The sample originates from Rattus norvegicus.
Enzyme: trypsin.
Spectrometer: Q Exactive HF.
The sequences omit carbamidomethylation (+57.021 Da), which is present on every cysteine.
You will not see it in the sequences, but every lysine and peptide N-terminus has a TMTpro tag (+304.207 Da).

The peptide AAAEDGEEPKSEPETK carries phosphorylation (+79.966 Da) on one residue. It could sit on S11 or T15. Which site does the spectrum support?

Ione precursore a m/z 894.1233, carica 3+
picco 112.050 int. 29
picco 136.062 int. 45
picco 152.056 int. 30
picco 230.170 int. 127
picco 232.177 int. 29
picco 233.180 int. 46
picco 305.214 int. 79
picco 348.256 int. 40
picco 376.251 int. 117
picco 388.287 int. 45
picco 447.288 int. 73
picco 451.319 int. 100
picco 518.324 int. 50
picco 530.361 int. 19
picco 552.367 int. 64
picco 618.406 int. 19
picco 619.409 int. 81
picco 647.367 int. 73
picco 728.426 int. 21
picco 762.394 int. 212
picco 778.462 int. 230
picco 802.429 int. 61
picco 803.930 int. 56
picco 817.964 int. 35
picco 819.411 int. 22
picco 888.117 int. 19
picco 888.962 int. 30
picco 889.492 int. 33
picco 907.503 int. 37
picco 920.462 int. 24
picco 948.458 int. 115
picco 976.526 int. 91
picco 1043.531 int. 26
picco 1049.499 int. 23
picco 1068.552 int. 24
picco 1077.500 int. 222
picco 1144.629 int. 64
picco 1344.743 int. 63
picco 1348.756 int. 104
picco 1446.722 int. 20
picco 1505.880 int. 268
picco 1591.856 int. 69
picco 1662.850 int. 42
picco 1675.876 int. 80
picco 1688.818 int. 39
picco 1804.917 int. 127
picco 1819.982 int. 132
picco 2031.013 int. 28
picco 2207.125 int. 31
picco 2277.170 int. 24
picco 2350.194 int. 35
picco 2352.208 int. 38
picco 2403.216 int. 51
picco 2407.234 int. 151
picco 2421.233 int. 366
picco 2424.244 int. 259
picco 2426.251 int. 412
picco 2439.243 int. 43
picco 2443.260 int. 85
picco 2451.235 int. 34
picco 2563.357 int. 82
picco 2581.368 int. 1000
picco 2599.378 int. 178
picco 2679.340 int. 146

The evidence from y2+ at 552.367, y4+ at 778.462 and y5+ at 907.503 fits S11 and not T15. Assigned site S11: AAAEDGEEPKS[Phospho]EPETK.

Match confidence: confident, 99%
Peak labels: 451.319 -> y1+ | 552.367 -> y2+ | 778.462 -> y4+ | 907.503 -> y5+ | 802.429 -> y8++ | 376.251 -> b1+ | 447.288 -> b2+ | 518.324 -> b3+ | 647.367 -> b4+ | 762.394 -> b5+ | 819.411 -> b6+ | 948.458 -> b7+ | 1077.500 -> b8+ | 803.930 -> b10++ | 889.492 -> y5-H2O+ | 976.526 -> y6-H3PO4+ | 1505.880 -> y8-H3PO4+ | 817.964 -> y9-H3PO4++ | 1068.552 -> y14-H3PO4++ | 2207.125 -> y15-H3PO4+ | 1675.876 -> b11-H3PO4+ | 1804.917 -> b12-H3PO4+ | 2031.013 -> b14-H3PO4+ | 348.256 -> a1+ | 920.462 -> a7+ | 1049.499 -> a8+ | 888.117 -> precursor-H2O+++ | 305.214 -> intact tag